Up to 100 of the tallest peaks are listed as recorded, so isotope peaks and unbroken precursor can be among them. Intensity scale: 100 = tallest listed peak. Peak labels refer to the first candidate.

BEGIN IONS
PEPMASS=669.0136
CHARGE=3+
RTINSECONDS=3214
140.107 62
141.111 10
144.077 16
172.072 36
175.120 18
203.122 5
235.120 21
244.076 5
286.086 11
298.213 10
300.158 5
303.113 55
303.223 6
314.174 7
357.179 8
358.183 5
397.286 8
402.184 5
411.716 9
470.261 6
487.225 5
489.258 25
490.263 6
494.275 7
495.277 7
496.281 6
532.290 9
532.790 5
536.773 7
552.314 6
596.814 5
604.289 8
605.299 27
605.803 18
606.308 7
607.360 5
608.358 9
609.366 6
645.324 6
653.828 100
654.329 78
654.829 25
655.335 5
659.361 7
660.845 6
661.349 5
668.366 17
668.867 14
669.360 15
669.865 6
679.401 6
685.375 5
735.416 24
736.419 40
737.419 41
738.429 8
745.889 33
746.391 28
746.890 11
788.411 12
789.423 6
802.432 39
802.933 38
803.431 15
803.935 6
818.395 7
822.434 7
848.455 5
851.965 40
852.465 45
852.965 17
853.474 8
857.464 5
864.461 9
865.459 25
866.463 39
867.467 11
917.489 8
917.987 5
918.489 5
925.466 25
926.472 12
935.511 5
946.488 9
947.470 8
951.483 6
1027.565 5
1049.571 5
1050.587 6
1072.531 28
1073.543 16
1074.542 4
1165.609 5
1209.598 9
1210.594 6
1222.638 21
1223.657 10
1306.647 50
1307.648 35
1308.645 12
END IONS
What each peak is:
y1: 175.120
y3: 489.258
y4: 604.289
y5: 788.411
y6: 925.466
y7: 1072.531
y7++: 536.773
y8: 1209.598
y8++: 605.299
y9: 1306.647
y9++: 653.828
y10++: 745.889
y11++: 802.432
y12++: 851.965
y13++: 917.489
b2: 172.072
b3: 303.113
b4: 402.184
b3-NH3: 286.086
a2: 144.077
internal PH: 235.120
internal LK[Propionyl]: 298.213
internal K[Propionyl]D: 300.158
internal VLK[Propionyl]: 397.286
internal PHFHK[Propionyl]D: 818.395
y3 iso1: 490.263
y8++ iso1: 605.803
y8++ iso2: 606.308
y9++ iso1: 654.329
y9++ iso2: 654.829
y9++ iso3: 655.335
y10++ iso1: 746.391
y10++ iso2: 746.890
y11++ iso1: 802.933
y11++ iso2: 803.431
y11++ iso3: 803.935
y12++ iso1: 852.465
y12++ iso2: 852.965
y13++ iso1: 917.987
y13++ iso2: 918.489
y6 iso1: 926.472
y7 iso1: 1073.543
y7 iso2: 1074.542
y8 iso1: 1210.594
y9 iso1: 1307.648
y9 iso2: 1308.645
Candidates:
  NGMVLK[Propionyl]PHFHK[Propionyl]DWQR (prob. 90%)
Mods: propionylation on K6 and propionylation on K11
Calculated mass: 2004.0152 Da
Error: +1.9 ppm
From protein: Large ribosomal subunit protein eL13 (RPL13, P26373)
Taxon: Homo sapiens
Neutral mass: 2004.019 Da

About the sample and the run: Organism of origin: Homo sapiens. Sample conditions: strain: U2OS; material: cells (histone gel bands from total extract). The digesting enzyme was trypsin. Spectra were recorded on Q Exactive HF using HCD fragmentation.